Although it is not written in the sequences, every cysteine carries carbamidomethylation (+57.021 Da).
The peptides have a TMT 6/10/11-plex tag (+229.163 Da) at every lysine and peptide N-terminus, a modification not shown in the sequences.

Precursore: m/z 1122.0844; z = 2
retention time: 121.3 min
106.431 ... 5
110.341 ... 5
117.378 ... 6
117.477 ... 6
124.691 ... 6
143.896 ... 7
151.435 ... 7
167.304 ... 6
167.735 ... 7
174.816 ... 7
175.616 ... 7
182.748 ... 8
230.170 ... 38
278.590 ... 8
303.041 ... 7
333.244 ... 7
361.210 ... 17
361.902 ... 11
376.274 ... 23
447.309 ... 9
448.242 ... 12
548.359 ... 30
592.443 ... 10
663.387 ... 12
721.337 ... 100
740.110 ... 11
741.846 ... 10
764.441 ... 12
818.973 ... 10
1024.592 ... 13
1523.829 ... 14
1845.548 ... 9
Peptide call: MSASDPNSSIFLTDTAK
Posterior probability: 0.99
PTMs: only the fixed ones; Precursor mass error: -0.6 ppm; Cleavages seen: 9 of 16; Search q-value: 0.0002; Taxon: Felis catus; Observed mass: 2242.154 Da; Residues the ladder does not order: A3-D5, P6-I10, F11-L12
Ions assigned: {"y1": 376.274, "y2": 447.309, "y3": 548.359, "y4": 663.387, "y5": 764.441, "y7": 1024.592, "b1": 361.210, "b2": 448.242, "b5": 721.337, "tag ion": 230.170}

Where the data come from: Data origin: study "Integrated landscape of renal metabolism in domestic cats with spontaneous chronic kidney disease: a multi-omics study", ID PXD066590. The material is from Felis catus. The sample: material: kidney cortex. Cleavage enzyme: trypsin. MS/MS acquired on Orbitrap Fusion Lumos.